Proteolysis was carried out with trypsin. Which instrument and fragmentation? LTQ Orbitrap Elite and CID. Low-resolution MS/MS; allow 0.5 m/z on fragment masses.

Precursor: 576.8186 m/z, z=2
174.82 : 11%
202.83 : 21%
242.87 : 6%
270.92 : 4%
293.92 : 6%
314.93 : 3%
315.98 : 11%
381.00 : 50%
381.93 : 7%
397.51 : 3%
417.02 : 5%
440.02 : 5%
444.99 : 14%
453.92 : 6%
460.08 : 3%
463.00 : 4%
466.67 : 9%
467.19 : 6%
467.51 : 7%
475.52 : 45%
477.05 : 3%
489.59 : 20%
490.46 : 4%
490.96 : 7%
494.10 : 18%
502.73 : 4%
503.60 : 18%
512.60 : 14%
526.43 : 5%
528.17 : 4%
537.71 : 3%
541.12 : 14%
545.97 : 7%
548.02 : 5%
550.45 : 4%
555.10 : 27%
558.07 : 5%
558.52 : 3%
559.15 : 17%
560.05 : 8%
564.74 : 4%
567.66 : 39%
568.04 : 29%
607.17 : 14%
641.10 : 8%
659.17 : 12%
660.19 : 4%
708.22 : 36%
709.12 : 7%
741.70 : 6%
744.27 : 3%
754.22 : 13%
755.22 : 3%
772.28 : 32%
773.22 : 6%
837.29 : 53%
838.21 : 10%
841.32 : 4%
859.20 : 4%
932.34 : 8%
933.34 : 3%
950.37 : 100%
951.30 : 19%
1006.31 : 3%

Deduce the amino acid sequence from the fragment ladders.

The precursor appears at m/z 576.8186 with charge 2+; its neutral mass is 1151.623 Da.

y-ion ladder, read starting at the C-terminus, from H2O plus a proton (19.018):
y2 293.92: +274.90 = perhaps C(+57.02) + D, or F + K/Q, or K/Q + M(+15.99) (order unknown)
y3 381.00: +87.08 = S
y4 494.10: +113.10 = L/I
y5 607.17: +113.07 = L/I
y6 708.22: +101.05 = T
y7 837.29: +129.07 = E
y8 950.37: +113.08 = L/I
Whole peptide (MH+) minus the last y ion: 202.26 = perhaps A + M, or D + S, or T + T (order unknown)

From the N-terminus, the b series, with one proton (1.007) as its origin:
b2 202.83: +201.82 = perhaps A + M, or D + S, or T + T (order unknown)
b3 315.98: +113.15 = L/I
b4 444.99: +129.01 = E
b5 545.97: +100.98 = T
b6 659.17: +113.20 = L/I
b7 772.28: +113.11 = L/I
b8 859.20: +86.92 = S
b9 1006.31: +147.11 = F
Last b ion to whole peptide (MH+, less water): 128.31 = K/Q

Partial sequence: <gap 201.82>LETLLSF(K/Q). Any L could be I.

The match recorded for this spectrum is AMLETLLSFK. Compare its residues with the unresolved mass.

- AM: calculated 202.078, observed 201.82
Total: 1151.626 Da calculated, 1151.623 Da from the precursor.

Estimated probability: 99%
Fragment annotation:
950.37  y8
837.29  y7
381.00  y3
475.52  y8(2+)
567.66  p-18(2+)
708.22  y6
772.28  b7
202.83  b2
951.30  y8 M+1
494.10  y4
607.17  y5
444.99  b4
541.12  y9(2+)
754.22  b7-18
659.17  b6
315.98  b3
174.82  a2
838.21  y7 M+1
466.67  y8-18(2+)
641.10  b6-18
932.34  y8-18
381.93  y3 M+1
545.97  b5
709.12  y6 M+1
293.92  y2
773.22  b7 M+1
417.02  a4
528.17  b5-18
841.32  b8-18
859.20  b8
660.19  b6 M+1
1006.31  b9
744.27  a7
477.05  y4-17
755.22  b7-18 M+1